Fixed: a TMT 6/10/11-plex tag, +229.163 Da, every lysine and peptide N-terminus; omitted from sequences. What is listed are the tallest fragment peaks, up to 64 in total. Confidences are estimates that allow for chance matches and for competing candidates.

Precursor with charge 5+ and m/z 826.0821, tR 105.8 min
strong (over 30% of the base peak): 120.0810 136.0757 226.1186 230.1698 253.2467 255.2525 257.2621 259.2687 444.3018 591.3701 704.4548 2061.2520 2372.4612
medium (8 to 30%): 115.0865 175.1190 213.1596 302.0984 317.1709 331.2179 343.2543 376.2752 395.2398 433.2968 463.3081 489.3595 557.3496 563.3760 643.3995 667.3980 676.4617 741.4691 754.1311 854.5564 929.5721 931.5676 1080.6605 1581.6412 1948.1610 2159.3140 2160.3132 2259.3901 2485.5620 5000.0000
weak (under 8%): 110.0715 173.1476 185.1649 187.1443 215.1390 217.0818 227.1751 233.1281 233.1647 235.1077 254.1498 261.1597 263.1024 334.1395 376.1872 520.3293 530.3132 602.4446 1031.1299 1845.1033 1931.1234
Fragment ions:
  175.1190 y1+
  1948.1610 y14+
  2061.2520 y15+
  1031.1299 y15++
  2160.3132 y16+
  1080.6605 y16++
  2259.3901 y17+
  2372.4612 y18+
  2485.5620 y19+
  331.2179 b1+
  444.3018 b2+
  591.3701 b3+
  704.4548 b4+
  929.5721 b6+
  1931.1234 y14-NH3+
  563.3760 a3+
  676.4617 a4+
  185.1649 LV-CO internal
  187.1443 TL-CO internal
  213.1596 LV internal
  215.1390 TL internal
  217.0818 TD internal
  226.1186 PQ internal
  227.1751 IL internal
  233.1647 LF-CO internal
  235.1077 DF-CO internal
  261.1597 LF internal
  263.1024 DF internal
  302.0984 DAD internal
  334.1395 ADF internal
  376.1872 DFI internal
  120.0810 immonium F
  136.0757 immonium Y
  230.1698 whole tag
Suggested sequence: TLFLPQYTDADFILVVLSGKATLTVLKSNDR
How sure: 90%
Elemental formula: C182[13C]12H316N41[15N]3O53 | Calculated mass: 4125.3698 Da | Precursor error: +1.0 ppm | Share of listed intensity explained: 62% | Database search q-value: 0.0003 | Observed mass: 4125.374 Da | Order not shown by the fragments: P5-Q6, Y7-F12, S18-D30

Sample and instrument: Species: Lathyrus oleraceus subsp. oleraceus. The sample: material: seed protein isolate. Enzymatic digestion was performed using trypsin. Data were collected on Q Exactive.